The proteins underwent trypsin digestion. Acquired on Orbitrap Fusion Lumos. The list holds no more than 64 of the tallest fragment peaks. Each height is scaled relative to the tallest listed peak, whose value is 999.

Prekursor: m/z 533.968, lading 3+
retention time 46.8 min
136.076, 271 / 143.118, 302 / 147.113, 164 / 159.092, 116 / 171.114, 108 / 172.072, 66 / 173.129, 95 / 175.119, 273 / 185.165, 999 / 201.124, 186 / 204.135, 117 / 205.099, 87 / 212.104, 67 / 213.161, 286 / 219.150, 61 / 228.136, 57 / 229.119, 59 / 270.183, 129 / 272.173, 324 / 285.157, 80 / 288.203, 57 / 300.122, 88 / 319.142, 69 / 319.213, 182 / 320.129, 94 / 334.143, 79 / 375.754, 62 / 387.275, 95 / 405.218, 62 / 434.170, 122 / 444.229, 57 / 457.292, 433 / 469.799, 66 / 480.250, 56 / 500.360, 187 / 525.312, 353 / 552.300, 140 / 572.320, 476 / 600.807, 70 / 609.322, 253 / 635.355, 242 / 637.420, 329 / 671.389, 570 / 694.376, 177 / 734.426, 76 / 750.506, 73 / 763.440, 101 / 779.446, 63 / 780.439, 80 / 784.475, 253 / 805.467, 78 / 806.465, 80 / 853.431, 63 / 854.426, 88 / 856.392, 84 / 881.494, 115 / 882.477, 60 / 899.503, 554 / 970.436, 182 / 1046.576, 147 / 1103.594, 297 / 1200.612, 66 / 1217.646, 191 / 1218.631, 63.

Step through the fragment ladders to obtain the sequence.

The neutral mass calculated from the precursor m/z 533.968 and charge 3+ is 1598.882 Da.

The y-ion series, read from the C-terminus, with a start of 19.018 (water plus a proton):
y1 175.119: +156.101 = R
y2 272.173: +97.054 = P
y4 457.292: +185.119 = a gap consistent with G + K
y5 572.320: +115.028 = D
y6 671.389: +99.069 = V
y7 784.475: +113.086 = L/I
y8 899.503: +115.028 = D
y9 1046.576: +147.073 = F
y10 1103.594: +57.018 = G
y11 1217.646: +114.052 = N
Delta mass, final y ion to intact peptide (MH+): 382.24 = a stretch of undetermined residues

Here is the b series, read from the N-terminus and starting from a proton (1.007):
b2 213.161: +212.154 = a gap consistent with L/I + V
b3 270.183: +57.022 = G

From b 270.183, y 1217.646 and the neutral mass: 113.07 = L/I

These singly charged ions give only part of the sequence: (212.154 Da)GLNGFDLVD(185.119 Da)PR. L is written for L/I.

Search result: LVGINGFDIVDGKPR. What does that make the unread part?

212.154: LV, 212.152 by calculation
185.119: GK, 185.116 by calculation
The peptide's calculated mass is 1598.878 Da.

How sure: secure
Fragment assignments: 175.119 y1 +R | 272.173 y2 +P | 457.292 y4 +GK | 572.320 y5 +D | 671.389 y6 +V | 784.475 y7 +I | 899.503 y8 +D | 1046.576 y9 +F | 1103.594 y10 +G | 552.300 y10^2 | 1217.646 y11 +N | 609.322 y11^2 | 694.376 y13^2 +GI | 213.161 b2 +LV | 270.183 b3 +G | 881.494 y8-H2O | 882.477 y8-NH3 | 600.807 y11-NH3^2 | 185.165 a2 | 143.118 internal-GI-CO | 171.114 internal-GI | 172.072 internal-NG | 201.124 internal-DI-CO | 205.099 internal-GF | 228.136 internal-IN | 229.119 internal-DI | 285.157 internal-GIN | 319.142 internal-NGF | 320.129 internal-GFD | 434.170 internal-NGFD